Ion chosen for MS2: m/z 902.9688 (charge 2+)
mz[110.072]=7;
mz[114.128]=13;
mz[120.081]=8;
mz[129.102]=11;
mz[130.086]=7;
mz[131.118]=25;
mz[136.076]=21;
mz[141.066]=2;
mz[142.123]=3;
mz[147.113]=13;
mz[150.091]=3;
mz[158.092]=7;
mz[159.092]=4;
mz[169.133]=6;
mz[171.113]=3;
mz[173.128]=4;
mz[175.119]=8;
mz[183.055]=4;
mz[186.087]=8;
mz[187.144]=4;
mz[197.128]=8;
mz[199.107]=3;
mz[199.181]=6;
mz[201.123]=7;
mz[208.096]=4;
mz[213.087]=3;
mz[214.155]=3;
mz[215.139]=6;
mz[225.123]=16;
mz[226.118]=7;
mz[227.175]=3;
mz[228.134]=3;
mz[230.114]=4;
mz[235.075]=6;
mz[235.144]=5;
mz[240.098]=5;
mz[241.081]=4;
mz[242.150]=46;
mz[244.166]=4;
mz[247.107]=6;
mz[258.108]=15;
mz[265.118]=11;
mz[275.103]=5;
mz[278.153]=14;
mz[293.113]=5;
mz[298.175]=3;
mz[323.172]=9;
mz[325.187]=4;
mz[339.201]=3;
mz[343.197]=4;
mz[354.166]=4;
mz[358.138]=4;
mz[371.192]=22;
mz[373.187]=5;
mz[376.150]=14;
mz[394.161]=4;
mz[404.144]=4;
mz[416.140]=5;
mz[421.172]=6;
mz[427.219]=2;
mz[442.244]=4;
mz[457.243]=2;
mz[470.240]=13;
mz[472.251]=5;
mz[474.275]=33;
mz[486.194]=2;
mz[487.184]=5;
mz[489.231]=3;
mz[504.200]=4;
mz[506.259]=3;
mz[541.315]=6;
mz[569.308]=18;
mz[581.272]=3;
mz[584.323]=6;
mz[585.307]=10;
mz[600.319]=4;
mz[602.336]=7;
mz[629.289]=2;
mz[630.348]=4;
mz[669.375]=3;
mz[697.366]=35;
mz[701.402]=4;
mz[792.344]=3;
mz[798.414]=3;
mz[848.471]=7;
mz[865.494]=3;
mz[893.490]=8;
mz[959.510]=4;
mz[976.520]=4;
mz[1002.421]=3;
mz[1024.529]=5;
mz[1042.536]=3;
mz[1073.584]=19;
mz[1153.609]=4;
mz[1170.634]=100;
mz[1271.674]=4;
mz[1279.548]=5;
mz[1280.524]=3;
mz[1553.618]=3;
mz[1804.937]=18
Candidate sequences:
1. LQEYTPPQFVQPVMK (very strong)
PTMs: none | Formula: C84H129N19O23S | Precursor mass error: +0.1 ppm | Measured neutral mass: 1803.923 Da | Order not fixed by the main ion series: L1-Q2, P12-V13
Annotated peaks:
  147.113 y1
  278.153 y2
  474.275 y4
  602.336 y5
  701.402 y6
  848.471 y7
  976.520 y8
  1073.584 y9
  1170.634 y10
  1271.674 y11
  242.150 b2
  371.192 b3
  129.102 y1-H2O
  130.086 y1-NH3
  457.243 y4-NH3
  585.307 y5-NH3
  959.510 y8-NH3
  1153.609 y10-NH3
  225.123 b2-NH3
  354.166 b3-NH3
  214.155 a2
  343.197 a3
  1804.937 parent
  169.133 internal PV-CO
  171.113 internal TP-CO
  197.128 internal PV
  199.107 internal TP
  226.118 internal PQ
  228.134 internal VQ
  230.114 internal QE-CO
  240.098 internal QE-H2O
  247.107 internal YT-H2O
  258.108 internal QE
  265.118 internal YT
  275.103 internal EY-H2O
  293.113 internal EY
  323.172 internal PPQ
  325.187 internal VQP
  373.187 internal PQF
  376.150 internal EYT-H2O
  394.161 internal EYT
  421.172 internal QEY
  470.240 internal PPQF
  569.308 internal PPQFV
  697.366 internal PPQFVQ
  120.081 imm F
  136.076 imm Y

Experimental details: The study's record names Spodoptera frugiperda and Trichoplusia ni. The sample: strain: Sf21; material: cells; extract: tryptic peptides, high pH reversed-phase prefractionated; method: MaxQuant Andromeda peak list, HCD FTMS. Peptides were produced with trypsin as the protease. Charge deconvolution was applied to those fragments whose charge was readable.